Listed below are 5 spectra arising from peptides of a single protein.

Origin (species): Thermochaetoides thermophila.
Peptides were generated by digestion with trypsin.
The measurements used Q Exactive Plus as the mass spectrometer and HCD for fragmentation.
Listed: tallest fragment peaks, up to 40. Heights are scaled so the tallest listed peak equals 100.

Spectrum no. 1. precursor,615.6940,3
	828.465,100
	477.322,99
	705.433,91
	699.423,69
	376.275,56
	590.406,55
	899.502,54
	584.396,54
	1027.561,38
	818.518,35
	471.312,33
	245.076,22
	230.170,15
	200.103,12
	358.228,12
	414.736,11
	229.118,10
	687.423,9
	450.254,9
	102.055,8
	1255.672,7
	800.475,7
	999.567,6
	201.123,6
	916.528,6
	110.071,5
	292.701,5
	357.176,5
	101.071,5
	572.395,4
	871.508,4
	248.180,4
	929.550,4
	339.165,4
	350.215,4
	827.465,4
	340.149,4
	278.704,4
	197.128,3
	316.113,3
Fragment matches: [(828.465, "b5+"), (477.322, "y2+"), (705.433, "y4+"), (699.423, "b4+"), (376.275, "y1+"), (590.406, "y3+"), (899.502, "b6+"), (584.396, "b3+"), (1027.561, "b7+"), (818.518, "y5+"), (471.312, "b2+"), (245.076, "internal-DE"), (230.170, "whole tag"), (200.103, "internal-AQ"), (358.228, "b1+"), (229.118, "internal-ID"), (687.423, "y4-H2O+"), (102.055, "immonium E"), (1255.672, "b9+"), (800.475, "a5+"), (999.567, "a7+"), (201.123, "internal-ID-CO"), (357.176, "internal-QLD"), (101.071, "immonium Q"), (572.395, "y3-H2O+"), (871.508, "a6+"), (929.550, "y6-NH3+"), (316.113, "internal-DEA")]
Matches:
  (tmt)-QLIDEAQLDLTK(tmt): 99%

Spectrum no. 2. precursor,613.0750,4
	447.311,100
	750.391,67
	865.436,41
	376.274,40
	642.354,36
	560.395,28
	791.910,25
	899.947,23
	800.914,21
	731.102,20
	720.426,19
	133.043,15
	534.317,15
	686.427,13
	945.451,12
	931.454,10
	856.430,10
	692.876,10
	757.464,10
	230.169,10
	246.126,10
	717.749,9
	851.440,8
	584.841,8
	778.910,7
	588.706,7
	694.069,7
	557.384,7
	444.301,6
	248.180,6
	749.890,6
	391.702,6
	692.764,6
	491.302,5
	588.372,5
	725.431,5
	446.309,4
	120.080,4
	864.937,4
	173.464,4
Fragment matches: [(447.311, "y2+"), (750.391, "b9++"), (865.436, "b11++"), (376.274, "y1+"), (642.354, "b7++"), (560.395, "y3+"), (791.910, "b10-H2O++"), (800.914, "b10++"), (720.426, "y4+"), (133.043, "immonium C(cam)"), (534.317, "b5++"), (945.451, "b12++"), (856.430, "b11-H2O++"), (692.876, "b8++"), (230.169, "whole tag"), (584.841, "b6++"), (120.080, "immonium F")]
Matches:
  (tmt)-GFK(tmt)FETDTDTEC(cam)IAK(tmt): 99%

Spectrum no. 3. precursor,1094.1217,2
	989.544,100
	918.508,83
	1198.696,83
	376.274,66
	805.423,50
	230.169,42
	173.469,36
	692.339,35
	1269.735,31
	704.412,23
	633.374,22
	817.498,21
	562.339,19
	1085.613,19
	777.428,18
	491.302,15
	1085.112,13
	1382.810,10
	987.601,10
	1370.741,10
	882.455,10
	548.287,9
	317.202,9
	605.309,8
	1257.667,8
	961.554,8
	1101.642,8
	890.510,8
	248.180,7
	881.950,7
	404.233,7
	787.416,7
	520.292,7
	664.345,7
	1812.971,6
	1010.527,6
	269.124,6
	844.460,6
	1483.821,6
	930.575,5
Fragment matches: [(989.544, "b9+"), (918.508, "b8+"), (1198.696, "y10+"), (376.274, "y1+"), (805.423, "b7+"), (230.169, "whole tag"), (692.339, "b6+"), (1269.735, "y11+"), (704.412, "y5+"), (633.374, "y4+"), (817.498, "y6+"), (562.339, "y3+"), (1085.613, "prec-NH3++"), (777.428, "a7+"), (491.302, "y2+"), (1085.112, "prec-H2O++"), (1382.810, "y12+"), (987.601, "y8+"), (1370.741, "b13+"), (548.287, "b4+"), (317.202, "b1+"), (605.309, "b5+"), (1257.667, "b12+"), (961.554, "a9+"), (1101.642, "y9+"), (890.510, "a8+"), (404.233, "b2+"), (787.416, "b7-H2O+"), (520.292, "a4+"), (664.345, "a6+"), (269.124, "internal-PNG"), (1483.821, "b14+"), (930.575, "y7+")]
Matches:
  (tmt)-SSGSGSLLAPNGLLAAADK(tmt): 99%

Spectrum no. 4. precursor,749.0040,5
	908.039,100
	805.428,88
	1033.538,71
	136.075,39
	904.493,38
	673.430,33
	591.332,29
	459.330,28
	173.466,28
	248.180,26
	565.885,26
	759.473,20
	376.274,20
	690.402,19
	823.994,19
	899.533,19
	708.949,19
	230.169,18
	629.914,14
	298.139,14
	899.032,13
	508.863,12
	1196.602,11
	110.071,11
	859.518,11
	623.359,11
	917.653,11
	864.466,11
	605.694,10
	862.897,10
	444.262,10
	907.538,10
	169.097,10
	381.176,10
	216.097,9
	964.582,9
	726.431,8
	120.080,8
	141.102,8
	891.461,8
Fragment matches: [(908.039, "y13++"), (805.428, "b5+"), (1033.538, "b7+"), (136.075, "immonium Y"), (904.493, "b6+"), (673.430, "y8++"), (591.332, "b3+"), (459.330, "y4++"), (565.885, "y6++"), (759.473, "y10++"), (376.274, "y1+"), (690.402, "b4+"), (823.994, "y11++"), (899.533, "y13-NH3++"), (708.949, "y9++"), (230.169, "whole tag"), (629.914, "y7++"), (298.139, "internal-PAE"), (899.032, "y13-H2O++"), (508.863, "y5++"), (1196.602, "b8+"), (859.518, "y12++"), (917.653, "y4+"), (605.694, "y13+++"), (444.262, "b2+"), (169.097, "internal-PA"), (216.097, "internal-NT"), (964.582, "y14++"), (120.080, "immonium F"), (141.102, "internal-PA-CO")]
Matches:
  (tmt)-VDFVDVEYSDENTALPAETASQNVALK(tmt)K(tmt): 99%

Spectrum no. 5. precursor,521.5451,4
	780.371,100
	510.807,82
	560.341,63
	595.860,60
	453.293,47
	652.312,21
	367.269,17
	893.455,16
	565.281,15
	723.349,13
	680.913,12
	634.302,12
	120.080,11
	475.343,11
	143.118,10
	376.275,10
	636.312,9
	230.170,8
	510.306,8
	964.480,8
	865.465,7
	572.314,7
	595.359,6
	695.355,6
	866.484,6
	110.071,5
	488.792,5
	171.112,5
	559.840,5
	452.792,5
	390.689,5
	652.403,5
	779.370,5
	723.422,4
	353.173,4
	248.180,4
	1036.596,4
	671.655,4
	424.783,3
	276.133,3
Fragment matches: [(780.371, "b6+"), (510.807, "y5++"), (560.341, "y6++"), (595.860, "y7++"), (453.293, "y4++"), (652.312, "b4+"), (367.269, "y2++"), (893.455, "b7+"), (565.281, "b3+"), (723.349, "b5+"), (680.913, "y9++"), (634.302, "b4-H2O+"), (143.118, "internal-GL-CO"), (376.275, "y1+"), (230.170, "whole tag"), (865.465, "a7+"), (695.355, "a5+"), (171.112, "internal-GL"), (652.403, "y8++"), (424.783, "y3++")]
Matches:
  (tmt)-GYDSAGLAVDGDK(tmt)K(tmt): 99%

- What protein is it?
  glutamine--fructose-6-phosphate transaminase (isomerizing) (CTHT_0003740, G0RZP9, Chaetomium thermophilum).

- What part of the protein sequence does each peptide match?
  GYDSAGLAVDGDKK (83-96), QLIDEAQLDLTK (113-124), GFKFETDTDTECIAK (181-195), VDFVDVEYSDENTALPAETASQNVALKK (258-285), SSGSGSLLAPNGLLAAADK (286-304).

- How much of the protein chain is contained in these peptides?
  Of 752 residues, they cover 88 (12%).